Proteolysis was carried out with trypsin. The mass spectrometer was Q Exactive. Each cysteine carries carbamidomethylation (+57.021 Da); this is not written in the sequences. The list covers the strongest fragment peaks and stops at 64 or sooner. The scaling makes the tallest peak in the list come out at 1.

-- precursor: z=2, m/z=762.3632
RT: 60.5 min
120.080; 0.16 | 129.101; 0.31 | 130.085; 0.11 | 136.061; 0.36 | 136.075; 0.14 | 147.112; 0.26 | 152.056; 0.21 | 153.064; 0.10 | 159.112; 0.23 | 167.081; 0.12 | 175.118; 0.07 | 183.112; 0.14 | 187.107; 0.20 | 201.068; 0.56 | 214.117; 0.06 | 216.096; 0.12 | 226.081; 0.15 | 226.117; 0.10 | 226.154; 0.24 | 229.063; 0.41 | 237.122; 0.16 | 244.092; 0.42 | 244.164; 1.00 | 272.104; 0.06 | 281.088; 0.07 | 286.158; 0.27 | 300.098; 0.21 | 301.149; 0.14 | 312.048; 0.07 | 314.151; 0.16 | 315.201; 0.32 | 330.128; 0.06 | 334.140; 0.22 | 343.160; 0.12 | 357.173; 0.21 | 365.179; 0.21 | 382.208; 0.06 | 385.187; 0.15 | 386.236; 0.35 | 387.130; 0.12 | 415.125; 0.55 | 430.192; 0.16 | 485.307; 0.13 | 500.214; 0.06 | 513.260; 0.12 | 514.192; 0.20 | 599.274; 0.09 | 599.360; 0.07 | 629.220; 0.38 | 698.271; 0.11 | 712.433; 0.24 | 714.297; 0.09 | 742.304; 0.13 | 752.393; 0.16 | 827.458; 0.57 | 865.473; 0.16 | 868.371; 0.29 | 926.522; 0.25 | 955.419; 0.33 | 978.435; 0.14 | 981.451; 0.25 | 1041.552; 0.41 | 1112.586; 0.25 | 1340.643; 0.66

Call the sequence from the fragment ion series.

From precursor m/z 762.3632 and charge 2+, the neutral mass comes to 1522.712 Da.

y fragments, read from the C-terminus, starting with one water and one proton (19.018):
y1 147.112: +128.094 = K
y2 244.164: +97.052 = P
y3 315.201: +71.037 = A
y4 386.236: +71.035 = A
y5 485.307: +99.071 = V
y7 712.433: +227.126 = a mass that would fit A + R, or L/I + N, or Q + V
y8 827.458: +115.025 = D
y9 926.522: +99.064 = V
y10 1041.552: +115.030 = D
y11 1112.586: +71.034 = A
From the last y ion up to MH+: 411.13 = residues not identified by this step

Combined: [411.13 Da]ADVD[227.126 Da]VAAPK. These steps give only the mass of each gap.

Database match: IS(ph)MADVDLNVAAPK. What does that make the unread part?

411.13 = IS(ph)M (calculated 411.123)
227.126 = LN (calculated 227.127)
The whole peptide comes to 1522.710 Da, against 1522.712 measured.

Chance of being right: 0.99
Fragment assignments:
- 147.112: y1
- 244.164: y2
- 315.201: y3
- 386.236: y4
- 485.307: y5
- 712.433: y7
- 827.458: y8
- 926.522: y9
- 1041.552: y10
- 1112.586: y11
- 281.088: b2
- 129.101: y1-H2O
- 130.085: y1-NH3
- 226.154: y2-H2O
- 183.112: b2-H3PO4
- 314.151: b3-H3PO4
- 385.187: b4-H3PO4
- 500.214: b5-H3PO4
- 599.274: b6-H3PO4
- 330.128: int DVD
- 343.160: int DLN